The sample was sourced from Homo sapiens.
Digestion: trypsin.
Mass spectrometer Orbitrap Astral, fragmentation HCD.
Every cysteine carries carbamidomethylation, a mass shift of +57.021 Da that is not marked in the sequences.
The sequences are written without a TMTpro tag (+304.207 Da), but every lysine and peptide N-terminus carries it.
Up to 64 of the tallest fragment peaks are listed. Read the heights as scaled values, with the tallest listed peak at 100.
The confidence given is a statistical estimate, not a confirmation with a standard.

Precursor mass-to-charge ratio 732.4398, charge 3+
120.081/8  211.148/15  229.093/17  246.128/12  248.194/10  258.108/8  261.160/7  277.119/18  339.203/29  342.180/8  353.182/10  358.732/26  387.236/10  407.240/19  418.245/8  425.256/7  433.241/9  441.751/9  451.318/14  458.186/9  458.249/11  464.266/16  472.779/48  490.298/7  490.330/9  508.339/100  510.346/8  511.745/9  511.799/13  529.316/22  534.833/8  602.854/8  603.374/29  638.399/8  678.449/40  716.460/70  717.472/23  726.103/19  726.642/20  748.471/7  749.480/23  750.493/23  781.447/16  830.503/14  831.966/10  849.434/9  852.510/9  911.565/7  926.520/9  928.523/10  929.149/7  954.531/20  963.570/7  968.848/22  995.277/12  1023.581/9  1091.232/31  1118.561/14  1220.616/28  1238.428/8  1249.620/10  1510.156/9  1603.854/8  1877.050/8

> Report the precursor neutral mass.
First m/z − 1.00728, then × 3: 2194.298 Da.

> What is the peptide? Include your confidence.
1. ANLINNIFELAGLGK (confidence 99%)

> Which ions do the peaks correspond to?
- 508.339: y2
- 716.460: b4
- 678.449: y4
- 603.374: b3
- 749.480: y5
- 830.503: b5
- 451.318: y1
- 490.330: y2-H2O
- 120.081: immonium F
- 490.298: b2

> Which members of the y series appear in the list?
y1, y2, y4 and y5.

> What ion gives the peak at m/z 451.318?
The annotation at m/z 451.318 is y1, which stands for the last residue (K), charge 1+.

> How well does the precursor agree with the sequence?
A theoretical m/z of 732.4396 puts the error at +0.2 ppm.